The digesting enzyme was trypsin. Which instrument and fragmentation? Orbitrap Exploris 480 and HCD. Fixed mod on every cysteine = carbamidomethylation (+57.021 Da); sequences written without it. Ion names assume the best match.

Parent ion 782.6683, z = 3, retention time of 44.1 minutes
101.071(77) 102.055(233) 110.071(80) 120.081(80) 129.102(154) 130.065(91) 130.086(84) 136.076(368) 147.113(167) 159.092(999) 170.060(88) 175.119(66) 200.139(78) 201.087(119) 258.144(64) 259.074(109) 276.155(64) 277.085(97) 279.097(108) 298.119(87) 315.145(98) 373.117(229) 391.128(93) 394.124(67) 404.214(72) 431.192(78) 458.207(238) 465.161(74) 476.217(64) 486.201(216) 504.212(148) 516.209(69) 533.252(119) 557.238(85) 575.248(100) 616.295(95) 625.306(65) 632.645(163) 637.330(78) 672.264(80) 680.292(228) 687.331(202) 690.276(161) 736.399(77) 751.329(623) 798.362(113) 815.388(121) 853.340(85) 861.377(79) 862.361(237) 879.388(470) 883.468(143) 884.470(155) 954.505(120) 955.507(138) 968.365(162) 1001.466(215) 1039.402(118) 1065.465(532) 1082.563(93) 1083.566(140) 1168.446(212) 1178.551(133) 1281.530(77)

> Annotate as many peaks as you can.
  147.113 y1+ +K
  276.155 y2+ +E
  404.214 y3+ +Q
  533.252 y4+ +E
  680.292 y5+ +M(ox)
  751.329 y6+ +A
  879.388 y7+ +Q
  1065.465 y8+ +W
  1178.551 y9+ +L
  277.085 b2+ +EM(ox)
  391.128 b3+ +N
  504.212 b4+ +I
  575.248 b5+ +A
  690.276 b6+ +D
  853.340 b7+ +Y
  968.365 b8+ +D
  1039.402 b9+ +A
  1168.446 b10+ +E
  1281.530 b11+ +L
  129.102 y1-H2O+
  130.086 y1-NH3+
  258.144 y2-H2O+
  616.295 y5-CH4SO+
  687.331 y6-CH4SO+
  815.388 y7-CH4SO+
  861.377 y7-H2O+
  862.361 y7-NH3+
  431.192 y7-H2O++
  1001.466 y8-CH4SO+
  259.074 b2-H2O+
  373.117 b3-H2O+
  486.201 b4-H2O+
  557.238 b5-H2O+
  672.264 b6-H2O+
  102.055 a1+
  476.217 a4+
  201.087 int. AE
  279.097 int. DY
  315.145 int. WQ
  394.124 int. DYD
  465.161 int. ADYD
  101.071 Imm-Q
  136.076 Imm-Y
  159.092 Imm-W

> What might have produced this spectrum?
EM(ox)NIADYDAELWQAM(ox)EQEK (prob. 99%)

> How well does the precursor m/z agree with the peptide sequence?
Error +0.1 ppm vs. calculated m/z 782.6682.

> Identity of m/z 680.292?
m/z 680.292: y5+, the last 5 residues (MEQEK), charge 1+.